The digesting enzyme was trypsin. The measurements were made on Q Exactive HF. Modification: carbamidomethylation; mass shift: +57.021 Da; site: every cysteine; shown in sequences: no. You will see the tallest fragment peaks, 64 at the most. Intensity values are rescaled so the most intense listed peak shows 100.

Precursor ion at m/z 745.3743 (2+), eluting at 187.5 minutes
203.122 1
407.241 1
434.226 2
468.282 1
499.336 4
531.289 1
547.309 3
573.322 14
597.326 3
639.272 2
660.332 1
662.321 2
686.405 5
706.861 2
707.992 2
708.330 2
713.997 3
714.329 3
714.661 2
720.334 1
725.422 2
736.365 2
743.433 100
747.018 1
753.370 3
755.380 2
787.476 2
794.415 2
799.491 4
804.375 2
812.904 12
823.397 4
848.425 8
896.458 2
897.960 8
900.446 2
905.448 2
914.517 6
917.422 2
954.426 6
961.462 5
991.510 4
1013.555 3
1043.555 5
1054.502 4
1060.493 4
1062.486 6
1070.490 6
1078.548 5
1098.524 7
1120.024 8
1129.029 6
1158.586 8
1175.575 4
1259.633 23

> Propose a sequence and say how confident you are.
MVTDEDLLPGMLR [very high]

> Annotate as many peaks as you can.
1259.63 is y11, 573.32 is y5, 1158.59 is y10, 914.52 is y8, 1043.56 is y9, 686.41 is y6, 799.49 is y7, 917.42 is b8, 736.37 is prec-H2O^2, 203.12 is a2

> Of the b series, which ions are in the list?
b8.

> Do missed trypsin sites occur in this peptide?
Missed sites: 0.